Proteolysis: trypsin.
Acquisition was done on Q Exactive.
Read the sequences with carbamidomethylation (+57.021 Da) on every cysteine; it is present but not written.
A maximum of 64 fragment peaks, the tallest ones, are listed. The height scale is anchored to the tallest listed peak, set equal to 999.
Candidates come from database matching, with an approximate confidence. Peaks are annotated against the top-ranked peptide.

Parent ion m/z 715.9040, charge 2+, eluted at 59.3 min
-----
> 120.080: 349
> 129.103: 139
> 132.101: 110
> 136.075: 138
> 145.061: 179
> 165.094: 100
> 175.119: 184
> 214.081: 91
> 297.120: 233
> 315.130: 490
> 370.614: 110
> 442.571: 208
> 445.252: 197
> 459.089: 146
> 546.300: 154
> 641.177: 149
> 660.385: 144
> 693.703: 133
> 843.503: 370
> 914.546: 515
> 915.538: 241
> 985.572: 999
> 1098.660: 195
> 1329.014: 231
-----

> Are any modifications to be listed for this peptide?
Negative.

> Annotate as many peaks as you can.
y1 +R: 175.119
y4 +GVN: 445.252
y5 +T: 546.300
y8 +ALL: 843.503
y9 +A: 914.546
y10 +A: 985.572
y11 +I: 1098.660
b2 +SG: 145.061
b3-18: 214.081
b4-18: 315.130

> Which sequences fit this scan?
{"SGSTIAAALLTGVNR": "99%"}